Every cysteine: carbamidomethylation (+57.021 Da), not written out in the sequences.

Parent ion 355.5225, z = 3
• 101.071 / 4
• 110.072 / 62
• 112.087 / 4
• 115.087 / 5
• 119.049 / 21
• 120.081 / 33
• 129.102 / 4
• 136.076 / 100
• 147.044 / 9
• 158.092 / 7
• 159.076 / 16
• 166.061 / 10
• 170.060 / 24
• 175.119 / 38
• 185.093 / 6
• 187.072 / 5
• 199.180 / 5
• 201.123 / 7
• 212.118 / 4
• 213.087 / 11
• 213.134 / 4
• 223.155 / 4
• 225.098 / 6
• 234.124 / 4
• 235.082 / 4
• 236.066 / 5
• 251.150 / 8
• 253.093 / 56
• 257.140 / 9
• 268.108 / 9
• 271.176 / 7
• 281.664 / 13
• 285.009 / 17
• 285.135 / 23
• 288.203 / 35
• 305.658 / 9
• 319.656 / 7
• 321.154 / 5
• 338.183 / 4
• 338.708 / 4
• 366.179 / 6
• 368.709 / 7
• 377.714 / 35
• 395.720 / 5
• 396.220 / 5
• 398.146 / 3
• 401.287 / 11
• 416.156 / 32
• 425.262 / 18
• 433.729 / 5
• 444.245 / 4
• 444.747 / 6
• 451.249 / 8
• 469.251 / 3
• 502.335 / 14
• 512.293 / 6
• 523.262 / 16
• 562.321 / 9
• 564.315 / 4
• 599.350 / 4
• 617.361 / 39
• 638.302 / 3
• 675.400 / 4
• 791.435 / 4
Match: YFHDTLLR
P(correct): 99%
Theoretical neutral mass: 1063.5451 Da | Precursor error: +0.6 ppm | Share of listed intensity explained: 51% | Backbone bonds with an ion: 7 of 7 | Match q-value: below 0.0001 | Source protein: Ectonucleotide pyrophosphatase/phosphodiesterase family member 1 (ENPP1, P22413) | Location: 775-782 | Measured neutral mass: 1063.546 Da | Order not fixed by the main ion series: none
Fragment matches:
y1+ 175.119
y2+ 288.203
y3+ 401.287
y4+ 502.335
y5+ 617.361
y6++ 377.714
y7++ 451.249
y1-NH3+ 158.092
y2-NH3+ 271.176
y5-H2O+ 599.350
y6-H2O++ 368.709
FH-CO internal 257.140
FH internal 285.135
immonium H 110.072
immonium R-NH3 112.087
immonium F 120.081
immonium Y 136.076
Further peaks fit a co-eluting peptide: DHYLPDLHHLR, 4+, precursor 354.69. Ions: b2+ 253.093, b3+ 416.156, y3+ 425.262, y4+ 562.321, y5+ 675.400

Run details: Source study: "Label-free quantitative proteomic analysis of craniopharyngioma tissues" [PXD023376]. The sample was prepared from Homo sapiens. Protein digestion was performed with trypsin. For these measurements the instrument was Q Exactive Plus and fragmentation was done by HCD.